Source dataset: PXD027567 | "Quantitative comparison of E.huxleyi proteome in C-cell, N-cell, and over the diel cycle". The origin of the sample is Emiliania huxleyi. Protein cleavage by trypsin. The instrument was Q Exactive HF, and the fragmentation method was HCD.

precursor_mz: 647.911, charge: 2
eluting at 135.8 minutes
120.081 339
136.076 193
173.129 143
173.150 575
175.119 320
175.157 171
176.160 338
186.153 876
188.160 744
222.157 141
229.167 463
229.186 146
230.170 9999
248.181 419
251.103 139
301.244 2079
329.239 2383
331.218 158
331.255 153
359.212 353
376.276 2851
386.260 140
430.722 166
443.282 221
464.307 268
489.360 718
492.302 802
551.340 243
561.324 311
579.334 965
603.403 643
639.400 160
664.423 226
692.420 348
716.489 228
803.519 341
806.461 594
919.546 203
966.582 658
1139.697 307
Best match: [TMT6plex]-VYSLNIK[TMT6plex]
Confidence: 99%
Close rivals: none found
Calculated monoisotopic mass: 1293.8062 Da | Bond coverage: 6 of 6 | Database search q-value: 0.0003 | Observed mass: 1293.807 Da
Labelled peaks: 376.276 = y1, 489.360 = y2, 603.403 = y3, 716.489 = y4, 803.519 = y5, 966.582 = y6, 329.239 = b1, 492.302 = b2, 579.334 = b3, 692.420 = b4, 806.461 = b5, 919.546 = b6, 561.324 = b3-H2O, 301.244 = a1, 464.307 = a2, 551.340 = a3, 664.423 = a4, 639.400 = precursor-NH3²⁺, 251.103 = int. YS, 136.076 = imm(Y), 230.170 = cleaved tag